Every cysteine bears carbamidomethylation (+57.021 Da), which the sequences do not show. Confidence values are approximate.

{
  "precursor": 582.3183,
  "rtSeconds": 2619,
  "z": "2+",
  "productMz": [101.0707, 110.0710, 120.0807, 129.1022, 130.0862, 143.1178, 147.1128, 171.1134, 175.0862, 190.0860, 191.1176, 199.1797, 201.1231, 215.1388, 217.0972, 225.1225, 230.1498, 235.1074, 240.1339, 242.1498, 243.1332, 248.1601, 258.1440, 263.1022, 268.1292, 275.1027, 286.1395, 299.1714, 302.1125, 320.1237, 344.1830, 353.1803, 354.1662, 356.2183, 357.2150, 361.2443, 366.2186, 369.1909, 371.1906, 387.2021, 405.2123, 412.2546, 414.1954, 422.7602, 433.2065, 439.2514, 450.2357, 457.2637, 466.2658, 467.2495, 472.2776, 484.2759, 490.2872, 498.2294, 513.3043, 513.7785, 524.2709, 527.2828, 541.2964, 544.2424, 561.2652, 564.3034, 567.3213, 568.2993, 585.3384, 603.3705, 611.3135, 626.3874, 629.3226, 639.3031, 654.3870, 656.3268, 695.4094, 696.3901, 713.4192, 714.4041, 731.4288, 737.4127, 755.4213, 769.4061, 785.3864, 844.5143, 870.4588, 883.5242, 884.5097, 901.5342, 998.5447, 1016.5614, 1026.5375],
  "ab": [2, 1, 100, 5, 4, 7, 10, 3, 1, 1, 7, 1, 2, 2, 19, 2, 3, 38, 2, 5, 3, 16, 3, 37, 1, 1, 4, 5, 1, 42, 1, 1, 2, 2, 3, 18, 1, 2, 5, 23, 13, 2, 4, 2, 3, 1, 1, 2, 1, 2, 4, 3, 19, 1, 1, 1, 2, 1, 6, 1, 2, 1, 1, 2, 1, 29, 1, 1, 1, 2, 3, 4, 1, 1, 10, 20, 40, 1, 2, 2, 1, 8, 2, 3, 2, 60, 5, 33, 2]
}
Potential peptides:
#1 FDGLQLELTK [99%]
Theoretical neutral mass: 1162.6234 Da | Matched intensity: 84%
Identified fragments:
* 120.0807 = Imm-F
* 901.5342 = y8
* 320.1237 = b3
* 731.4288 = y6
* 235.1074 = a2
* 263.1022 = b2
* 1016.5614 = y9
* 603.3705 = y5
* 714.4041 = y6-NH3
* 490.2872 = y4
* 361.2443 = y3
* 248.1601 = y2
* 405.2123 = a4
* 147.1128 = y1
* 713.4192 = y6-H2O
* 844.5143 = y7
* 143.1178 = int. GL-CO
* 299.1714 = int. GLQ
* 998.5447 = y9-H2O
* 371.1906 = int. QLE
* 129.1022 = y1-H2O
* 242.1498 = int. LQ
* 130.0862 = y1-NH3
* 472.2776 = y4-H2O
* 286.1395 = int. DGL
* 414.1954 = int. DGLQ
* 243.1332 = int. LE
* 357.2150 = y6-H2O 2+
* 171.1134 = int. GL
* 484.2759 = int. LQLE
* 433.2065 = b4
* 230.1498 = y2-H2O
* 883.5242 = y8-H2O
* 884.5097 = y8-NH3
* 215.1388 = int. LT
* 412.2546 = int. GLQL
* 561.2652 = b5
* 356.2183 = int. LEL
* 457.2637 = int. LELT
* 225.1225 = int. LE-H2O
* 101.0707 = Imm-Q
* 422.7602 = y7 2+
* 302.1125 = b3-H2O
* 544.2424 = b5-NH3
* 366.2186 = y6 2+
* 353.1803 = int. QLE-H2O
* 785.3864 = b7-H2O
* 344.1830 = int. ELT

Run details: Conditions of this sample: run type: standard. Fragmentation used: HCD. No biological sample was used; the peptides were synthesised.